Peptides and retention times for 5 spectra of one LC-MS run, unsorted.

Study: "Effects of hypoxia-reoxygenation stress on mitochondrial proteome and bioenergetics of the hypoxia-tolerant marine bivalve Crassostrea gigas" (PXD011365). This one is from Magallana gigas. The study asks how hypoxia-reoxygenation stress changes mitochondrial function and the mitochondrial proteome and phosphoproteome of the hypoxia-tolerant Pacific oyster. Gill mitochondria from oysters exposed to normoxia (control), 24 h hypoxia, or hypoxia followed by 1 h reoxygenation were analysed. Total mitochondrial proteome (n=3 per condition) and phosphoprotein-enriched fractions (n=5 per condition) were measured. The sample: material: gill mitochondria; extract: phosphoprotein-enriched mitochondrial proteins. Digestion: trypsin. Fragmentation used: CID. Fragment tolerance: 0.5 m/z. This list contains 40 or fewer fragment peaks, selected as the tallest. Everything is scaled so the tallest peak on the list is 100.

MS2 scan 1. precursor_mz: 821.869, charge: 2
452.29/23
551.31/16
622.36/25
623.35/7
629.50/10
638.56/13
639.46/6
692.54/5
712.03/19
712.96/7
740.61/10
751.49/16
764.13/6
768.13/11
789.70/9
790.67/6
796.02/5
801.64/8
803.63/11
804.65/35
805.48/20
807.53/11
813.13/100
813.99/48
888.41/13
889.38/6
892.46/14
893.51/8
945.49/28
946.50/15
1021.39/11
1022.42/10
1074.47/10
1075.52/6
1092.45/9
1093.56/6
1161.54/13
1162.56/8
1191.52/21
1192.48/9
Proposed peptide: YGFNSEGHEAVYNR (confidence 99%)
Peaks accounted for: {"y3+": 452.29, "y4+": 551.31, "y5+": 622.36, "y5+ isotope": 623.35, "y11-H2O++": 629.50, "y11++": 638.56, "y12++": 712.03, "y13++": 740.61, "y6+": 751.49, "parent-H2O++": 813.13, "y7+": 888.41, "y7+ isotope": 889.38, "b8+": 892.46, "b8+ isotope": 893.51, "y8+": 945.49, "y8+ isotope": 946.50, "b9+": 1021.39, "y9+ or b10-H2O+": 1074.47, "b10+": 1092.45, "b10+ isotope": 1093.56, "y10+": 1161.54, "y10+ isotope": 1162.56, "b11+": 1191.52, "b11+ isotope": 1192.48}
Eluted at 50.5 min

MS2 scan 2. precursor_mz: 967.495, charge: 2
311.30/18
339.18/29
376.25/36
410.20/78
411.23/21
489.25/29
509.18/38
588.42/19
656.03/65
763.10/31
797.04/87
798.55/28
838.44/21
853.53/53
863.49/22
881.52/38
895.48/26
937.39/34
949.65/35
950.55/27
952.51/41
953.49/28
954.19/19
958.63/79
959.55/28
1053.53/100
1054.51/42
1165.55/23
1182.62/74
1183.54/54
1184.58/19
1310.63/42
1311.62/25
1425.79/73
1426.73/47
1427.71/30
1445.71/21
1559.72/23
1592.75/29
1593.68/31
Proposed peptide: (pyro)-QNIAVDKETGGSYVITQK (confidence 99%)
Peaks accounted for: {"a3+": 311.30, "b3+": 339.18, "y3+": 376.25, "b4+": 410.20, "b4+ isotope": 411.23, "y4+": 489.25, "b5+": 509.18, "y5+": 588.42, "y12++": 656.03, "y14++": 763.10, "y15++": 798.55, "y7+": 838.44, "b8-H2O+": 863.49, "b8+": 881.52, "y8+": 895.48, "y9+": 952.51, "y9+ isotope": 953.49, "parent-H2O++": 958.63, "y10+": 1053.53, "y10+ isotope": 1054.51, "b12-H2O+ or y11-NH3+": 1165.55, "y11+": 1182.62, "y12+": 1310.63, "y12+ isotope": 1311.62, "y13+": 1425.79, "y13+ isotope": 1426.73, "b14+": 1445.71}
Eluted at 75.7 min

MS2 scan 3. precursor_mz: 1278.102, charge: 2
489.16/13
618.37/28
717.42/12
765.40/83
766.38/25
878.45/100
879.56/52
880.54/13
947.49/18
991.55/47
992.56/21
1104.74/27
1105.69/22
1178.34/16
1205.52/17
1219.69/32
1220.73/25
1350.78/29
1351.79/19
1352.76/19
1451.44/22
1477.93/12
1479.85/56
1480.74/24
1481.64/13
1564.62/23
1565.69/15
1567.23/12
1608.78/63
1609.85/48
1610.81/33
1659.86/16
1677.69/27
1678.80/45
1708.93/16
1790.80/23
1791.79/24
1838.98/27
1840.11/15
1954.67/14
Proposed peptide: ISQSGEDMVEEMDLIIFENDLK (confidence 99%)
Peaks accounted for: {"y4+": 489.16, "y5+": 618.37, "b7+": 717.42, "y6+": 765.40, "y6+ isotope": 766.38, "y7+": 878.45, "y7+ isotope": 879.56, "b9+": 947.49, "y8+": 991.55, "y8+ isotope": 992.56, "y9+": 1104.74, "y9+ isotope": 1105.69, "y20++": 1178.34, "b11+": 1205.52, "y10+": 1219.69, "y10+ isotope": 1220.73, "y11+": 1350.78, "y11+ isotope": 1351.79, "b13+": 1451.44, "y12+": 1479.85, "y12+ isotope": 1480.74, "b14+": 1564.62, "b14+ isotope": 1565.69, "y13+": 1608.78, "y13+ isotope": 1609.85, "b15-H2O+": 1659.86, "b15+": 1677.69, "b16+": 1790.80, "b16+ isotope": 1791.79, "y15+": 1838.98, "y15+ isotope": 1840.11}
Eluted at 154.6 min

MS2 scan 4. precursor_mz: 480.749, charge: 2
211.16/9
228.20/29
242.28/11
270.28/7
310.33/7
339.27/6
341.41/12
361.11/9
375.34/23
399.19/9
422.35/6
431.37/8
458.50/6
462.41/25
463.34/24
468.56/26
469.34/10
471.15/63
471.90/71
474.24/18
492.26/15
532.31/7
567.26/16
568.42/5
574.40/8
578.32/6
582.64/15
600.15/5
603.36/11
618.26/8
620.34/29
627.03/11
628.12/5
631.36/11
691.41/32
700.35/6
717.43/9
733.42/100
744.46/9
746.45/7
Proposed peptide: VQLQMEGR (confidence 99%)
Peaks accounted for: {"b2-NH3+": 211.16, "b2+": 228.20, "b3+": 341.41, "y3+": 361.11, "y7-H2O++": 422.35, "y7++": 431.37, "parent-H2O++": 471.90, "y4-H2O+": 474.24, "y4+": 492.26, "y5+": 620.34, "y6+": 733.42}
Eluted at 39.4 min

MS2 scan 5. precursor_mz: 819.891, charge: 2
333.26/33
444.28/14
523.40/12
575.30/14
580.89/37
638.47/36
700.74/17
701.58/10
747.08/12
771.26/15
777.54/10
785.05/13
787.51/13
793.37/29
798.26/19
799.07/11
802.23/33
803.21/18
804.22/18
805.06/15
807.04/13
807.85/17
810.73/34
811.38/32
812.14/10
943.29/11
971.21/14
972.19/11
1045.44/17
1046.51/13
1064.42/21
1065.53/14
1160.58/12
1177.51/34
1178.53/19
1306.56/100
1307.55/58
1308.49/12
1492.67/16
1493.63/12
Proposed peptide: FTDDDRNSILEWK (confidence 99%)
Peaks accounted for: {"y2+": 333.26, "y3-H2O+": 444.28, "y8++": 523.40, "y4+": 575.30, "y9++": 580.89, "y10++": 638.47, "parent-H2O++": 810.73, "y8+": 1045.44, "y8+ isotope": 1046.51, "b9+": 1064.42, "b9+ isotope": 1065.53, "y9+": 1160.58, "b10+": 1177.51, "b10+ isotope": 1178.53, "b11+": 1306.56, "b11+ isotope": 1307.55, "b12+": 1492.67, "b12+ isotope": 1493.63}
Eluted at 93.3 min